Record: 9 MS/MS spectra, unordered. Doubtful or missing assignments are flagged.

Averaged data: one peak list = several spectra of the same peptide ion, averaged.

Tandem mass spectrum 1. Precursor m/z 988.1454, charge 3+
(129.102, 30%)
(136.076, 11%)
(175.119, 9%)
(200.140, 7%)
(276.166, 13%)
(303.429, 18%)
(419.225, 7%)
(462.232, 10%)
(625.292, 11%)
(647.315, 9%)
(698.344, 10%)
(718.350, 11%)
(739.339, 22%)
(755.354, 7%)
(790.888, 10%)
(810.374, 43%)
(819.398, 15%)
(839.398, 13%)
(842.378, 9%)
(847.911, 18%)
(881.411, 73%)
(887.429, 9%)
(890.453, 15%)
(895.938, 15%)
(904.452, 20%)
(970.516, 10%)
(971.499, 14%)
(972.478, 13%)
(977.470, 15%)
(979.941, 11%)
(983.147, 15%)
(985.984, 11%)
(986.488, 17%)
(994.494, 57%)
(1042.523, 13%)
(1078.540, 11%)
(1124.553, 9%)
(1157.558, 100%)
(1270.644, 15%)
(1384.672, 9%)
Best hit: KAEQWATGLKYDAN[Deamidated]N[Deamidated]IYLAANYGETR (50%); else KAEQ[Deamidated]WATGLKYDAN[Deamidated]NIYLAANYGETR (25%); else KAEQ[Deamidated]WATGLKYDANN[Deamidated]IYLAANYGETR (10%)
The site of the modification is ambiguous.
From protein: Outer membrane porin F (ompF, P02931)
Protein positions: 232-257
Peak annotations (top candidate):
Y immonium 136.08
y1+ 175.12
b2+ 200.14
y2+ 276.17
int. YLAA 419.23
y4+ 462.23
y5+ 625.29
y6+ 739.34
y7+ 810.37
y8+ 881.41
y9-NH3+ 977.47
y9+ 994.49
y10+ 1157.56
y11+ 1270.64

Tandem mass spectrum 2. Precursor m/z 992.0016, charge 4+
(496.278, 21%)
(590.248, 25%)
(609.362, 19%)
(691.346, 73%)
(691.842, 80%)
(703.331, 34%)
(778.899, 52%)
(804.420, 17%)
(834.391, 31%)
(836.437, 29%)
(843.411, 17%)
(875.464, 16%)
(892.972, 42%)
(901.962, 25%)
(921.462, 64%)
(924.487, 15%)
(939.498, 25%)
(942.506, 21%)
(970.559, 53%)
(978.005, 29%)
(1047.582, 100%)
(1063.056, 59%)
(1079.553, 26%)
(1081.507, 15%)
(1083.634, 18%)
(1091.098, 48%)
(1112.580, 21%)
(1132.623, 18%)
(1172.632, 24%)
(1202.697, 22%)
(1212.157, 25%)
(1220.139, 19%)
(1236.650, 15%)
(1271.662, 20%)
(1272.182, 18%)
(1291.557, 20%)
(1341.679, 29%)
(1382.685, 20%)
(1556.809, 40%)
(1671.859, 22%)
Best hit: ITDEMLMSASETLAQYSPLVLN[Deamidated]GEGMVLPELKDIQK (90%)
Modified residues: deamidation on N22
Calculated monoisotopic mass: 3963.9771 Da
Bond coverage: 14 of 35
From protein: NAD-dependent malic enzyme (maeA, P26616)
Protein positions: 482-517
Peak annotations:
b5+ 590.25
b6+ 703.33
b7+ 834.39
y15++ 836.44
y16++ 892.97
y17++ 942.51
y8+ 970.56
y19++ 1047.58
y9+ 1083.63
y20++ 1091.10
y21++ 1172.63
y22++ 1236.65
y23++ 1272.18
b12-H2O+ 1291.56
y14+ 1556.81
y15+ 1671.86

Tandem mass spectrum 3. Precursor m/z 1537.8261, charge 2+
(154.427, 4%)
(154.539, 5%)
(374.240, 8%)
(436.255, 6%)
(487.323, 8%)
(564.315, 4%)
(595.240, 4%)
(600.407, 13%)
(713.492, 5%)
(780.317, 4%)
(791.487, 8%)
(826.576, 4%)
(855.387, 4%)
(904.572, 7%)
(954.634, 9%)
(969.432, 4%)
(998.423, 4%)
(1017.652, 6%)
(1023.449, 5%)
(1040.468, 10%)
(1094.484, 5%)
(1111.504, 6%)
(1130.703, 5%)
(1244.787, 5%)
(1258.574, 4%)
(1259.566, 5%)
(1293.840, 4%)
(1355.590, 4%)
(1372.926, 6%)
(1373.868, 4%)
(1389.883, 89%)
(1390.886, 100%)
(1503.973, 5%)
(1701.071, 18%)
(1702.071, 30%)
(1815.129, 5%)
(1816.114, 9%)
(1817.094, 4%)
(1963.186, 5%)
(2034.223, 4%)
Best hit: IFSGSYAENAAFN[Deamidated]PTLPPLQ[Deamidated]GALILLNLK (95%)
Modified residues: deamidation on N13 and deamidation on Q20
Calculated monoisotopic mass: 3073.6376 Da
Bond coverage: 11 of 28
From protein: Cytidine deaminase (cdd, P0ABF6)
Protein positions: 222-250
Peak annotations:
y3+ 374.24
y4+ 487.32
y5+ 600.41
y6+ 713.49
y7+ 826.58
b8+ 855.39
y9+ 954.63
b9+ 969.43
b10-NH3+ 1023.45
b10+ 1040.47
b11-NH3+ 1094.48
b11+ 1111.50
b12+ 1258.57
b12+ M+1 1259.57
b13-H2O+ 1355.59
y17+ 1817.09

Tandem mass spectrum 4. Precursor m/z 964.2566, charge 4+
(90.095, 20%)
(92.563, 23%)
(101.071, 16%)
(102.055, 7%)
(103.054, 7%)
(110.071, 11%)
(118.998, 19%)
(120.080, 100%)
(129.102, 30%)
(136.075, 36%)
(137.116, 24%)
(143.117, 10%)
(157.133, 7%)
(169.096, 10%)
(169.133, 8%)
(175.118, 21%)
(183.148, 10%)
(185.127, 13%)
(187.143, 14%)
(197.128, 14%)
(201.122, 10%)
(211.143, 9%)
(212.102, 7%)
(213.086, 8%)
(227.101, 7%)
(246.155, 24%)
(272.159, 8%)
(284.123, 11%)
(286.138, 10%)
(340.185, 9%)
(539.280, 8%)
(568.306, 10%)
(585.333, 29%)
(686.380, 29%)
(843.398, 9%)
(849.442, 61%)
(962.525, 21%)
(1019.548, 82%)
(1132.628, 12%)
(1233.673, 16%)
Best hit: ICGGAENVVKTETQQTFVN[Deamidated]GLLGFITLGIYTPLEAR (85%); else another sequence or form (15%)
Modified residues: deamidation on N19
Calculated monoisotopic mass: 3852.9972 Da
Bond coverage: 10 of 35
From protein: Prophage lipoprotein Bor homolog (borD, P77330)
Protein positions: 57-92
Peak annotations:
Q immonium 101.07
E immonium 102.06
F immonium 120.08
Y immonium 136.08
y1+ 175.12
int. PL-CO 183.15
int. PL 211.14
y2+ 246.16
int. TLG 272.16
int. N[Deamidated]GL 286.14
int. PLE 340.19
y5-NH3+ 568.31
y5+ 585.33
y6+ 686.38
b9+ 843.40
y7+ 849.44
y8+ 962.53
y9+ 1019.55
y10+ 1132.63
y11+ 1233.67

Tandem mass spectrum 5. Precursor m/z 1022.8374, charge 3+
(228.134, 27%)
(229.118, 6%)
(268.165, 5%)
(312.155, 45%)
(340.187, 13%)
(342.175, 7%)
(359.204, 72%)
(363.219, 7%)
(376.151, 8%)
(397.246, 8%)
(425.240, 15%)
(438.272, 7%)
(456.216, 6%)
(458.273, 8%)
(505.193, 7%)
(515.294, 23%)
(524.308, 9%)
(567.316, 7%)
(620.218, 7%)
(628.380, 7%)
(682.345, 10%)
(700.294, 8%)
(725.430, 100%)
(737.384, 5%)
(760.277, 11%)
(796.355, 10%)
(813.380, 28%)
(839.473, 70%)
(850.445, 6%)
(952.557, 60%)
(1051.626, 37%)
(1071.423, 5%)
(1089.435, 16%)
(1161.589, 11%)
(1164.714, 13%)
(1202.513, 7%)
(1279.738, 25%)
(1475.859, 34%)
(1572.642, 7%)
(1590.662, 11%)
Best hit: IN[Deamidated]PIEDMPYDEN[Deamidated]GTPVDIVLNPLGVPSR (90%)
Modified residues: deamidation on N2 and deamidation on N12
Calculated monoisotopic mass: 3065.4903 Da
Bond coverage: 12 of 27
From protein: DNA-directed RNA polymerase subunit beta (rpoB, P0A8V2)
Protein positions: 1079-1106
Peak annotations:
int. LN 228.13
b2+ 229.12
int. PLG 268.17
int. PVD 312.16
int. PIE 340.19
y3-NH3+ 342.18
y3+ 359.20
y7++ 363.22
int. PYD 376.15
int. PVDI 425.24
int. LNPL 438.27
y4+ 458.27
int. PYDE 505.19
y5+ 515.29
int. PVDIV 524.31
int. PYDEN[Deamidated] 620.22
y6+ 628.38
y7+ 725.43
b7-H2O+ 796.36
y8+ 839.47
y9+ 952.56
y10+ 1051.63
y11+ 1164.71
y12+ 1279.74
y14+ 1475.86

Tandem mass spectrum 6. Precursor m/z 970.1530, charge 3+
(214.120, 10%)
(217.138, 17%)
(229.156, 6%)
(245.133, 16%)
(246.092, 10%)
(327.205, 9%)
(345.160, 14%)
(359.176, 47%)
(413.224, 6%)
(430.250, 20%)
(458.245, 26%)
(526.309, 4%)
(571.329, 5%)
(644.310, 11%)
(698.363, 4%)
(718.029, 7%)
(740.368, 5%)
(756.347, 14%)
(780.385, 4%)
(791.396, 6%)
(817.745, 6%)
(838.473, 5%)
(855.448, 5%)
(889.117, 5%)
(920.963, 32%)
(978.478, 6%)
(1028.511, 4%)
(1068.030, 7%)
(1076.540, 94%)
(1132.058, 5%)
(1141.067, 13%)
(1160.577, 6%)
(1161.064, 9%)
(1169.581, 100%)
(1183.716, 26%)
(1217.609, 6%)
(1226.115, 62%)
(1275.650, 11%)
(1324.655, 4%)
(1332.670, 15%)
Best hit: IMNVLGEPVDMKGEIGEEERWAIHR (99%)
Modified residues: none
Calculated monoisotopic mass: 2907.4371 Da
Bond coverage: 11 of 24
From protein: ATP synthase subunit beta (atpD, P0ABB4)
Protein positions: 88-112
Peak annotations:
int. NV 214.12
a2+ 217.14
b2+ 245.13
int. MN 246.09
int. NVL 327.21
int. MNV 345.16
b3+ 359.18
a4+ 430.25
b4+ 458.25
b5+ 571.33
y11++ 698.36
b7-NH3+ 740.37
y13++ 791.40
y14++ 855.45
y15++ 920.96
y16++ 978.48
y18-NH3++ 1068.03
y18++ 1076.54
y19-H2O++ 1132.06
y19++ 1141.07
y20-H2O++ 1160.58
y20-NH3++ 1161.06
y20++ 1169.58
y21-NH3++ 1217.61
y21++ 1226.12
y22++ 1275.65
y23++ 1332.67

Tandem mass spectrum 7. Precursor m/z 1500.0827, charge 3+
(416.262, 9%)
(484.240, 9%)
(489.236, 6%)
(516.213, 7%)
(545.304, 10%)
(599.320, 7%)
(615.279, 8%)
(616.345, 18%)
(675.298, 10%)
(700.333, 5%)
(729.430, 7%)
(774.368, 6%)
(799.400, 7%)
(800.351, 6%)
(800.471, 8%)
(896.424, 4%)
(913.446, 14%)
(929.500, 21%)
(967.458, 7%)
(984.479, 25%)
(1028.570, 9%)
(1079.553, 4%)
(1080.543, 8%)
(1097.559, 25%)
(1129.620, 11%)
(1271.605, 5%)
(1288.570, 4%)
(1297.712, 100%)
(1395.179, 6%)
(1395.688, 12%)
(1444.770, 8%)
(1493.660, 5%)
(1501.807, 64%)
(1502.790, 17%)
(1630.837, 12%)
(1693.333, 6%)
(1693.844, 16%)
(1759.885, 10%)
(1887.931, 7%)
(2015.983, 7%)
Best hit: IAPASMEVNALP[Oxidation]SIADIPLYDADVQQEEGFPATVEALAEQIR (50%); else IAPASMEVNALPSIADIP[Oxidation]LYDADVQQEEGFPATVEALAEQIR (50%)
The site of the modification is ambiguous.
From protein: Quinone reductase (chrR, P0AGE6)
Protein positions: 30-71
Peak annotations (top candidate):
y3+ 416.26
int. PLYD 489.24
int. PASME 516.21
y4+ 545.30
y5-NH3+ 599.32
int. PASMEV 615.28
y5+ 616.35
int. PLYDAD 675.30
b7+ 700.33
y6+ 729.43
b8+ 799.40
y7+ 800.47
b9-NH3+ 896.42
b9+ 913.45
y8+ 929.50
b10-NH3+ 967.46
b10+ 984.48
y9+ 1028.57
b11-H2O+ 1079.55
b11-NH3+ 1080.54
b11+ 1097.56
y10+ 1129.62
y12+ 1297.71
y25++ 1395.18
y25++ M+1 1395.69
y13+ 1444.77
y14+ 1501.81
y14+ M+1 1502.79
y15+ 1630.84
y16+ 1759.89
y17+ 1887.93
y18+ 2015.98

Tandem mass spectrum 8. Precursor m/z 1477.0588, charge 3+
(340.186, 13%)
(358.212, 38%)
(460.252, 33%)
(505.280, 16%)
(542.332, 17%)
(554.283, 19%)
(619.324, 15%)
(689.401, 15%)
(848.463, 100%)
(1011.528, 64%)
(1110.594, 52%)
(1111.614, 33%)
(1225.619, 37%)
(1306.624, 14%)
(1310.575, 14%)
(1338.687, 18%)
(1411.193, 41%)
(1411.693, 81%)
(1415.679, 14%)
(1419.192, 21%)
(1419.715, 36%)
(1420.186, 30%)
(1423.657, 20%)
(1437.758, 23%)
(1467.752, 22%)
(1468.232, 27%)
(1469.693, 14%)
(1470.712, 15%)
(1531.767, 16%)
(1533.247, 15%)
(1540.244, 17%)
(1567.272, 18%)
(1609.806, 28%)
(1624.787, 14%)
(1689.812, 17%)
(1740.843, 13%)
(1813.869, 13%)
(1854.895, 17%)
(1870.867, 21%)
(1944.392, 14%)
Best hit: IAPIFFN[Deamidated]TM[Oxidation]EDAGALPIEVDVSNLNMGDVIDVYPYKGEVR (50%); else IAPIFFNTM[Oxidation]EDAGALPIEVDVSN[Deamidated]LNMGDVIDVYPYKGEVR (35%); else IAPIFFNTM[Oxidation]EDAGALPIEVDVSNLN[Deamidated]MGDVIDVYPYKGEVR (5%)
The site of the modification is ambiguous.
From protein: Aconitate hydratase B (acnB, P36683)
Protein positions: 278-317
Peak annotations (top candidate):
int. PIE 340.19
int. PIF 358.21
y4+ 460.25
int. PIFF 505.28
b5+ 542.33
int. PIEVD 554.28
b6+ 689.40
y7+ 848.46
y8+ 1011.53
y9+ 1110.59
y9+ M+1 1111.61
y10+ 1225.62
y11+ 1338.69
y25++ 1411.19
y25++ M+1 1411.69
y38+++ 1415.68
y12-H2O+ 1419.72
y12+ 1437.76
y26++ 1467.75
y26++ M+1 1468.23
y28++ 1531.77
y29++ 1567.27
y14+ 1609.81
y30++ 1624.79
y15+ 1740.84
y16+ 1854.90
y34++ 1870.87
y35++ 1944.39

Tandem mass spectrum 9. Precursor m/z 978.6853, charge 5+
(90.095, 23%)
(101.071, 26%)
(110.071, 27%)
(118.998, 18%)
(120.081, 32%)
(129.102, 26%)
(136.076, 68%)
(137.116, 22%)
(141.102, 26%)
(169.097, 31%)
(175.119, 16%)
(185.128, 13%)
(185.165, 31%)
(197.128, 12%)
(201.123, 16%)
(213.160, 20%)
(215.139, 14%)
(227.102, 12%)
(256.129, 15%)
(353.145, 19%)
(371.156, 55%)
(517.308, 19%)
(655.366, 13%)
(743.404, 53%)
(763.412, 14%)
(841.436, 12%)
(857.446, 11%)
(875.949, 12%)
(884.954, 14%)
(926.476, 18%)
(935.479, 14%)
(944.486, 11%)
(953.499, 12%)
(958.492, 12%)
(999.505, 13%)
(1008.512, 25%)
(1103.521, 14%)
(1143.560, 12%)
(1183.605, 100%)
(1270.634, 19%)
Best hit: IVNDGIKYVIGHLC[Carbamidomethyl]SSSTQPASDIYEDEGILMISPGATNPELTQR (60%); else another sequence or form (40%)
Peak annotations:
Q immonium 101.07
H immonium 110.07
Y immonium 136.08
int. PA-CO 141.10
int. PA 169.10
y1+ 175.12
a2+ 185.17
int. LT-H2O 197.13
int. IS 201.12
b2+ 213.16
int. LT 215.14
int. PE 227.10
int. PAS 256.13
int. PASD 371.16
y4+ 517.31
b12++ 655.37
y6+ 743.40
y7+ 857.45
y8+ 958.49
y11+ 1183.61
y12+ 1270.63

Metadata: Organism(s): Escherichia coli. Fragmentation used: HCD.